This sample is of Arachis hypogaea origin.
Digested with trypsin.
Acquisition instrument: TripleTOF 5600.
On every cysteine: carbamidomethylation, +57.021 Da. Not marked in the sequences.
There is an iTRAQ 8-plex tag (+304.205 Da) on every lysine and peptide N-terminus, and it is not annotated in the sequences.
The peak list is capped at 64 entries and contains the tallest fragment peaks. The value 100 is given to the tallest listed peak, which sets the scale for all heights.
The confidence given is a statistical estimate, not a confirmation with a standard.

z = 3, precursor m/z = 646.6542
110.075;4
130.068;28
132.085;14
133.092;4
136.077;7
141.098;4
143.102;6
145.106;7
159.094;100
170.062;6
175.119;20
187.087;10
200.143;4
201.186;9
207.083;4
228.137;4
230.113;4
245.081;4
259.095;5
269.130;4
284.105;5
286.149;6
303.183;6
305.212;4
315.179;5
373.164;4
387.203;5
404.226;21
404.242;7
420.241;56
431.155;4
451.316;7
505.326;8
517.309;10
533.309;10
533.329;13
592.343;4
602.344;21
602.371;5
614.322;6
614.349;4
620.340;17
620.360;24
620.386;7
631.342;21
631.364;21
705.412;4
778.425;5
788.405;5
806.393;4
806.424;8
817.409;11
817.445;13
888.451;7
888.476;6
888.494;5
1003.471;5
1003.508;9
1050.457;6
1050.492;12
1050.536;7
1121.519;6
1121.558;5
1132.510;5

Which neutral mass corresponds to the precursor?
Using (m/z − 1.00728) × 3, the mass is 1936.941 Da.

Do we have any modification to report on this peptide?
No reportable modification.

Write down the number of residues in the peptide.
Residues: 13.

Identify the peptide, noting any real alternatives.
1) DLSWEDAWNITQR: 99%

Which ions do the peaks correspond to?
159.094 imm(W) | 175.119 y1 | 228.137 int. NI | 230.113 int. TQ | 286.149 y2-NH3 | 303.183 y2 | 305.212 cleaved tag | 387.203 y3-NH3 | 404.226 y3 | 420.241 b1 | 431.155 int. WED | 505.326 a2 | 517.309 y4 | 533.329 b2 | 602.344 b3-H2O | 614.322 y5-NH3 | 620.360 b3 | 631.342 y5 | 806.424 b4 | 817.445 y6 | 888.476 y7 | 1003.508 y8 | 1050.492 b6 | 1121.558 b7

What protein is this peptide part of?
Alpha-1,4 glucan phosphorylase (Ahy_A10g047551, A0A445B2U3), residues 434 to 446 (not unique: other genes encoding it, 1).